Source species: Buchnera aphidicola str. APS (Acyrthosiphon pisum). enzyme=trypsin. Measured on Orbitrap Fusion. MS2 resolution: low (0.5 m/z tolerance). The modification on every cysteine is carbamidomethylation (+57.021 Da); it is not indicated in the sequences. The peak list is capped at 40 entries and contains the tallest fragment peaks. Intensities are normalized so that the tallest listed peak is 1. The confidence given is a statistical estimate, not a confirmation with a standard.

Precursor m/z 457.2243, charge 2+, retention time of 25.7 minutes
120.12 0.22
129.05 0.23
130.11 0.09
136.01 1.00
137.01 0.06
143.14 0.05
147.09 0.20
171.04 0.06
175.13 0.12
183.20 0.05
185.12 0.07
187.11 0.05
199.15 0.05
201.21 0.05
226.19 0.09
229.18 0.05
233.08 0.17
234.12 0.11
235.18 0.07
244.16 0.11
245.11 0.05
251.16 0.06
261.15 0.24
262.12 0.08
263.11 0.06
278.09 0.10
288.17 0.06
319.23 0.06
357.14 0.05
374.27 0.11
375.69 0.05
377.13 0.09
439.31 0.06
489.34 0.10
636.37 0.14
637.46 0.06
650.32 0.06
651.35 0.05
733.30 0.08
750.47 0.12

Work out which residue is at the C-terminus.
Residue: lysine (K).

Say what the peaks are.
immonium F (120.12), y(1)-H2O (129.05), y(1) (147.09), y(2)-NH3 (244.16), y(2) or b(2)-NH3 (261.15), b(2) (278.09), y(3)-NH3 (357.14), y(3) (374.27), y(6)++ (375.69), y(4) (489.34), y(5) (636.37), y(5) iso1 (637.46), y(6)-NH3 (733.30), y(6) (750.47)

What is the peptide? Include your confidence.
1. YNFDLNK (99%)

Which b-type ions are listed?
b2.

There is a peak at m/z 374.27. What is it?
The ion at m/z 374.27 is y(3), corresponding to the last 3 residues (LNK), charge 1+.

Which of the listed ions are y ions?
y1, y3, y4, y5 and y6.